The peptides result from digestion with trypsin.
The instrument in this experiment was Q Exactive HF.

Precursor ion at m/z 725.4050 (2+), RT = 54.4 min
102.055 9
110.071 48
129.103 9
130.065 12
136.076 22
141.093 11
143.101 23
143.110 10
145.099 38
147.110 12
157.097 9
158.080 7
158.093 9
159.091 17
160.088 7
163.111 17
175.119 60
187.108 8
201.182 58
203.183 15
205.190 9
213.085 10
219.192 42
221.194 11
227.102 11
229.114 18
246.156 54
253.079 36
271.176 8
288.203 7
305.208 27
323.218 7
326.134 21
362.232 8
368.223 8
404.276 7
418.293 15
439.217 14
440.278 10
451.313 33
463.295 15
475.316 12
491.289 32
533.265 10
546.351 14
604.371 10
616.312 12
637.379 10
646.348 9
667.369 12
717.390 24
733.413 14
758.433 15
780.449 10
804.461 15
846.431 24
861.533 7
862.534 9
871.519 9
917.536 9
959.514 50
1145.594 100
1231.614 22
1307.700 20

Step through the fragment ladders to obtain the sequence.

The neutral mass of the precursor (m/z 725.4050, 2+) is 1448.795 Da.

The y series goes from the C-terminus, and its starting value is water plus a proton (19.018):
y1 175.119: +156.101 = R
y2 246.156: +71.037 = A
y? 533.265: +287.109 = a gap (could be T + W, in either order)
y? 646.348: +113.083 = L/I
y? 717.390: +71.042 = A
y? 846.431: +129.041 = E
y? 959.514: +113.083 = L/I
Taking the last y ion from MH+ leaves 490.29 = W with the terminal +304.21

b ladder (N-terminus first), start = proton (1.007):
b1 491.289: +490.282 = W with the terminal +304.21
b2 604.371: +113.082 = L/I
b3 733.413: +129.042 = E
b4 804.461: +71.048 = A
b5 917.536: +113.075 = L/I

So far the sequence reads (+304.21)-WLEAL[287.109 Da]AR, with masses in place of the unread parts. Leu and Ile weigh the same, so both are written L.

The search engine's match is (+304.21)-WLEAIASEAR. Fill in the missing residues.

The gap of 287.109 is ASE, calculated 287.112.
Peptide mass: 1448.793 Da (calculated).

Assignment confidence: 99%
Annotation:
y1 175.119
y2 246.156
y9 959.514
b1 491.289
y7 717.390
y8 846.431
imm(W) 159.091
b4 804.461
a1 463.295
b3 733.413
b2 604.371
y5 533.265
b5 917.536
y6 646.348
y1-NH3 158.093
imm(E) 102.055